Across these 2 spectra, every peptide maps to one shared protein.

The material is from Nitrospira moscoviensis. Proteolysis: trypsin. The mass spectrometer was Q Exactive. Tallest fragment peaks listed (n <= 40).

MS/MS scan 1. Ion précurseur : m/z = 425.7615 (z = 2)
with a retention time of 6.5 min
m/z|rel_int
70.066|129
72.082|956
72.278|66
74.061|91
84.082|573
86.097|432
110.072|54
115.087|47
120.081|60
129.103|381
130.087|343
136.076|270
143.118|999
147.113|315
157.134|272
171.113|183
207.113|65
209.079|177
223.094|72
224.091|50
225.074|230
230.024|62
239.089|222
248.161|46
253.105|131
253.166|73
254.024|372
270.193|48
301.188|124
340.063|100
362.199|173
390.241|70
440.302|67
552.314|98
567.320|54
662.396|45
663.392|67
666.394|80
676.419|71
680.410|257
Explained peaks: y1 = 147.113, y2 = 248.161, y4 = 567.320, y5 = 680.410, y6^2+ = 390.241, b2 = 171.113, b4 = 440.302, y1-H2O = 129.103, y1-NH3 = 130.087, y5-H2O = 662.396, a2 = 143.118, int(LR) = 270.193, imm. V = 72.082, imm. T = 74.061, imm. K-NH3 = 84.082, imm. L/I = 86.097, imm. Y = 136.076
Top candidate: AVLRYTK (firm)

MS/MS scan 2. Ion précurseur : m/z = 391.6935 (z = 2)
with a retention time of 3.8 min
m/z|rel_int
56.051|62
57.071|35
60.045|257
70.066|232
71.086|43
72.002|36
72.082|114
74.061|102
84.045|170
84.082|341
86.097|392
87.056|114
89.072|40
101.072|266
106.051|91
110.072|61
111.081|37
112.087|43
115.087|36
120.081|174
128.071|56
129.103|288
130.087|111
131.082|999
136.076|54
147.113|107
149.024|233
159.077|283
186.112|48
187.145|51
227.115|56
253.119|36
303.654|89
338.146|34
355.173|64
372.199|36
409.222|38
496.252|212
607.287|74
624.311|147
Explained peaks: y1 = 106.051, y2 = 253.119, y3 = 409.222, y4 = 496.252, y5 = 624.311, b2 = 159.077, y5-NH3 = 607.287, y5-H2O^2+ = 303.654, a1 = 60.045, a2 = 131.082, int(QSR) = 372.199, imm. Q-NH3 = 84.045, imm. Q = 101.072, imm. R-NH3 = 112.087, imm. F = 120.081
Top candidate: SAQSRFS (firm)

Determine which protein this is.
Histidinol dehydrogenase (hisD, A0A0K2G8J1).

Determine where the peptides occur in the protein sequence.
AVLRYTK (47-53), SAQSRFS (421-427).

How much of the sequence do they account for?
The coverage comes to 14 of 427 residues, or 3%.